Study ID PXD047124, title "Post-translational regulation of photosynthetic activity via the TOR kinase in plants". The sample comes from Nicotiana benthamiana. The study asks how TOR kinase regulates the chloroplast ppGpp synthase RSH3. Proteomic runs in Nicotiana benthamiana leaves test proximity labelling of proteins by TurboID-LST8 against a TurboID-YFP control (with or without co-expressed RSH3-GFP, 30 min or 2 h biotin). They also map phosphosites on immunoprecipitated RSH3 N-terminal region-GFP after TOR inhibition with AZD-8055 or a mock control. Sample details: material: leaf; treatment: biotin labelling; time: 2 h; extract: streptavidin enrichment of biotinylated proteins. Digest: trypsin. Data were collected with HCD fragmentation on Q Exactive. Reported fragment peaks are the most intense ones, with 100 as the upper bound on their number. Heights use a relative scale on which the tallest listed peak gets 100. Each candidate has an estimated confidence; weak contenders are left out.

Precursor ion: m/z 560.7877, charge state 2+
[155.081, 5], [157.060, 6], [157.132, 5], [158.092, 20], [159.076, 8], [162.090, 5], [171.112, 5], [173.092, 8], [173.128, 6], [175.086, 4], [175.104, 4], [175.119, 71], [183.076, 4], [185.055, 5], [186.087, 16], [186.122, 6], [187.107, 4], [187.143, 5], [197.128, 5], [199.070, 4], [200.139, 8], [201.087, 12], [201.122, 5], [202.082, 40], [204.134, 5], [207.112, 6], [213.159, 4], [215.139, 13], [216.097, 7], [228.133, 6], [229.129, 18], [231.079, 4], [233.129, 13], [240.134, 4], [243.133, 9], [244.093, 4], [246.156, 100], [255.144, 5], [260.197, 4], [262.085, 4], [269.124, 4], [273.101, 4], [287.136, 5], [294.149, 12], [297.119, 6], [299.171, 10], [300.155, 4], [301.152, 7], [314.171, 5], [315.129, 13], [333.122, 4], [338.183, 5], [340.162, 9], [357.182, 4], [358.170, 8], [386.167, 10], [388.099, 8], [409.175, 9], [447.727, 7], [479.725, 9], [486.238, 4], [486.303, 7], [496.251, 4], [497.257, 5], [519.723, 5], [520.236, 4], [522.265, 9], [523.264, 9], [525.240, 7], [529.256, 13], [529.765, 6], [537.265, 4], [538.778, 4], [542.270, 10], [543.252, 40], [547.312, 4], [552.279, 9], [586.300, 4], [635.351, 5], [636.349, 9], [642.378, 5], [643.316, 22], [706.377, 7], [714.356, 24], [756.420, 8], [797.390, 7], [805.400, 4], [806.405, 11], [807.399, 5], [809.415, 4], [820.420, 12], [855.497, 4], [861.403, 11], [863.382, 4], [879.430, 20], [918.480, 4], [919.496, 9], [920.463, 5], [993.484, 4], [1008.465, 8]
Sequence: SNVNALIDM(+15.99)K
ID confidence: highly likely
Calculated monoisotopic mass: 1119.5594 Da
Matched intensity: 14%
Cleavages seen: 7 of 9
Ion assignments: b2-NH3+ at 185.055; b2+ at 202.082; y2+ at 294.149; b3+ at 301.152; y3+ at 409.175; b5+ at 486.238; y4+ at 522.265; precursor-NH3++ at 552.279; y5+ at 635.351; y6+ at 706.377; b8-H2O+ at 809.415; y7+ at 820.420; y8-CH4SO+ at 855.497; y8+ at 919.496